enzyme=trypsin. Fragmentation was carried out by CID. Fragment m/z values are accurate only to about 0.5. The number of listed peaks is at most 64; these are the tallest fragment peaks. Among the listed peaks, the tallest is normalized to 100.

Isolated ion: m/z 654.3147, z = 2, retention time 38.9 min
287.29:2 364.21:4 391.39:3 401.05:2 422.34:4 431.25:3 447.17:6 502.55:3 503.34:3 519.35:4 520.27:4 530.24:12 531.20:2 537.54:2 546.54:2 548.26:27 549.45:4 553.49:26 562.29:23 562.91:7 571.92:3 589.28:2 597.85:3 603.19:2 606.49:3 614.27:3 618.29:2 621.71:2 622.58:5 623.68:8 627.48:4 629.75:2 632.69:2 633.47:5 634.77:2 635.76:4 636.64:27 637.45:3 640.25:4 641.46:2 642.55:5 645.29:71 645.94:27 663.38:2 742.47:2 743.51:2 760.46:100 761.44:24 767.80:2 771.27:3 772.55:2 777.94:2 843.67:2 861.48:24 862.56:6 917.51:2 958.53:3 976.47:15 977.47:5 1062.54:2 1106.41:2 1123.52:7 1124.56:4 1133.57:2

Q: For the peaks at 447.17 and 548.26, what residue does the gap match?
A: The spacing comes out at 101.09. That corresponds to threonine (T), residue mass 101.05.

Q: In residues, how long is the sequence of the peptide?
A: The peptide is 12 residues long.

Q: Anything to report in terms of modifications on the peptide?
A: The answer is no.

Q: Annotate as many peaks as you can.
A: 391.39: y3, 519.35: y4, 606.49: y5, 663.38: y6, 760.46: y7, 861.48: y8, 431.25: y8(2+), 976.47: y9, 1123.52: y10, 562.29: y10(2+), 597.85: y11(2+), 447.17: b4, 548.26: b5, 917.51: b9, 1133.57: b11, 958.53: y9-H2O, 553.49: y10-H2O(2+), 530.24: b5-H2O, 627.48: b6-H2O, 771.27: b8-H2O, 520.27: a5, 531.20: b5-H2O+i, 549.45: b5+i, 761.44: y7+i, 862.56: y8+i, 977.47: y9+i, 1124.56: y10+i

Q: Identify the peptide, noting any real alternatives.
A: LAFDTPGSQTDR
Confidence: 99%

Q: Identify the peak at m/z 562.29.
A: m/z 562.29, ion y10(2+), the last 10 residues (FDTPGSQTDR), charge 2+.

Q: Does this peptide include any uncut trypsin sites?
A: There are none.

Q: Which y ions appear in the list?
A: y3, y4, y5, y6, y7, y8, y9, y10 and y11.